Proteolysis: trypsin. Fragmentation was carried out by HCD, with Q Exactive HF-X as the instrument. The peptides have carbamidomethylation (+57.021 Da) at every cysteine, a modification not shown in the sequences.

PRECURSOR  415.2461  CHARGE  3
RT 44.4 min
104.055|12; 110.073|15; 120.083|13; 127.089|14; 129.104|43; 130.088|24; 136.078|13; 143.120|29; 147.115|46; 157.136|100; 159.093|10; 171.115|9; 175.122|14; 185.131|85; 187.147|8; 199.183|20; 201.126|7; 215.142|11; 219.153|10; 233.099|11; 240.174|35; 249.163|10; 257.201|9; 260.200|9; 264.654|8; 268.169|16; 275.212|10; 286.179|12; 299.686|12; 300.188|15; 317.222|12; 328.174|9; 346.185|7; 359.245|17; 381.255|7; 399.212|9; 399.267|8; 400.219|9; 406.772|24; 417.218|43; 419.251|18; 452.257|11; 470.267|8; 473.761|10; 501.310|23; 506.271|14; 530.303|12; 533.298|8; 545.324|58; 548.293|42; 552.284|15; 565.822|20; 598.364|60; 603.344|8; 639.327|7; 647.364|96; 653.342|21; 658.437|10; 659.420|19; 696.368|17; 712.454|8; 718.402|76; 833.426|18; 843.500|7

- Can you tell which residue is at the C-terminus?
  K (lysine).

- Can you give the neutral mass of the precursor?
  Applying (m/z − 1.00728) × 3 yields 1242.716 Da.

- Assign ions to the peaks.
  y1+ 147.115
y2+ 260.200
y3+ 317.222
y5+ 533.298
y6+ 696.368
y7+ 833.426
y7++ 417.218
y8++ 473.761
y9++ 530.303
y10++ 565.822
b2+ 185.131
y1-H2O+ 129.104
y1-NH3+ 130.088
a2+ 157.136
H immonium 110.073
Y immonium 136.078

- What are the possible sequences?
  IALIHYTDGIK (confident, 99%)

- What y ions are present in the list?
  y1, y2, y3, y5, y6, y7, y8, y9 and y10.

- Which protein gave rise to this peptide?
  Large ribosomal subunit protein uL2 (rplB, A0A2R7ZTP0, Carnobacterium divergens), residues 91 to 101 (not unique: other genes encoding it, 1).

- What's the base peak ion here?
  m/z 157.136 is labelled a2+, which refers to the first 2 residues (IA), charge 1+, minus CO.